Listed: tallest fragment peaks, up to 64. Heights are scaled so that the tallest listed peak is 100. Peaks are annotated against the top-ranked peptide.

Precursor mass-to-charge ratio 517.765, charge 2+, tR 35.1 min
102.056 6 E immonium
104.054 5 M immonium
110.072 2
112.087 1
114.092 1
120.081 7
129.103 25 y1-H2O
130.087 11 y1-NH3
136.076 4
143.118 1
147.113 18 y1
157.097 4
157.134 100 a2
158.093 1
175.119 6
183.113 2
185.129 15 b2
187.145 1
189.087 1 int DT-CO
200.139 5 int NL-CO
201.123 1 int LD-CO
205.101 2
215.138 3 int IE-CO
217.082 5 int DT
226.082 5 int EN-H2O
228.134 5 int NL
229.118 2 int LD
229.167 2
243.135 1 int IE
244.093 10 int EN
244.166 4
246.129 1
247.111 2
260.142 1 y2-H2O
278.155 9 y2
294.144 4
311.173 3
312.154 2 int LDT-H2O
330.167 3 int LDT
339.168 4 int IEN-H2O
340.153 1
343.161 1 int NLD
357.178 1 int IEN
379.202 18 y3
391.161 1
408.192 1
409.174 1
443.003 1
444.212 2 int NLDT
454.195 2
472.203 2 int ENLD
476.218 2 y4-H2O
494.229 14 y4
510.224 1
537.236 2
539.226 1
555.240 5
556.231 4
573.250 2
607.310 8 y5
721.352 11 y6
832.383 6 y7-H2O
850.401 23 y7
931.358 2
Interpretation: AIENLDTMK
Assignment confidence: 99%
Modified residues: none
Chemical formula: C43H75N11O16S
Cleavages seen: 7 of 8
Order not shown by the fragments: A1-I2

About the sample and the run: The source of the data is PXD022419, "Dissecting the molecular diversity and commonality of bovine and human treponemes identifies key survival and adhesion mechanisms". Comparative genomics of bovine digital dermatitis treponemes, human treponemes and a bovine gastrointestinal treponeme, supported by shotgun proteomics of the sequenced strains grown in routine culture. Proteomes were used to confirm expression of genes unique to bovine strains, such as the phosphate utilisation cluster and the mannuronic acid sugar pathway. Conditions of this sample: material: cell pellet. Cleaved with trypsin. Spectrometer: Q Exactive.